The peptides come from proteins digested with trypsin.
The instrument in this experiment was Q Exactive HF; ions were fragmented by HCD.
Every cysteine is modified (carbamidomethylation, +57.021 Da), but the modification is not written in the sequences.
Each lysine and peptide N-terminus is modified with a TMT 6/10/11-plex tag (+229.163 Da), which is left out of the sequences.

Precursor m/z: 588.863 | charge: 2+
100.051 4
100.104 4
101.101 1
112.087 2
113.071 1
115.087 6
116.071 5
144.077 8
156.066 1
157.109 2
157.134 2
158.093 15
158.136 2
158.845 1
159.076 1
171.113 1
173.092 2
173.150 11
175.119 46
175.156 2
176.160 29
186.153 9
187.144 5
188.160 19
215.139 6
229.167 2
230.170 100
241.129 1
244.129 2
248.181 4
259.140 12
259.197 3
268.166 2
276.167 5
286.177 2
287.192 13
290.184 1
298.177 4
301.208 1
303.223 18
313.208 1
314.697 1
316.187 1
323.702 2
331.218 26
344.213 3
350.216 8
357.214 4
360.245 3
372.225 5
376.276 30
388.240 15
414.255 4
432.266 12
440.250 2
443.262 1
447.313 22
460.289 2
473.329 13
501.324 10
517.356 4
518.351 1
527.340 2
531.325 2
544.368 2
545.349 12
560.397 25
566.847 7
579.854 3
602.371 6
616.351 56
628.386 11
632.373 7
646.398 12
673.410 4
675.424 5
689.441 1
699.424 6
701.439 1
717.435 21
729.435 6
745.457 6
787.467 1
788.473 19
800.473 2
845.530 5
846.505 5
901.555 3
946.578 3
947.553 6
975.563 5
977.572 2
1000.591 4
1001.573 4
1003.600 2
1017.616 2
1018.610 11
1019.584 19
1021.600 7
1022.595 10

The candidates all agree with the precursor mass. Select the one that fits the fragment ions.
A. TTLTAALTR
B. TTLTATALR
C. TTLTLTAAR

TTLTAALTR (A). Matched ions (b and y): 14 for A, 11 for B and 9 for C.

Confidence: firm, 99%
Peak identities: 112.087 immonium R-NH3 | 157.109 y(1)-H2O | 158.093 y(1)-NH3 | 175.119 y(1) | 230.170 whole tag | 244.129 int TAA | 259.140 y(2)-NH3 | 268.166 int LTA-H2O | 276.167 y(2) | 286.177 int LTA | 298.177 int TLT-H2O | 303.223 a(1) | 316.187 int TLT | 331.218 b(1) | 357.214 int LTAA | 372.225 y(3)-NH3 | 414.255 b(2)-H2O | 432.266 b(2) | 443.262 y(4)-NH3 | 460.289 y(4) | 517.356 a(3) | 527.340 b(3)-H2O | 531.325 y(5) | 545.349 b(3) | 579.854 p-H2O^2+ | 628.386 b(4)-H2O | 632.373 y(6) | 646.398 b(4) | 689.441 a(5) | 699.424 b(5)-H2O | 717.435 b(5) | 745.457 y(7) | 788.473 b(6) | 846.505 y(8) | 901.555 b(7)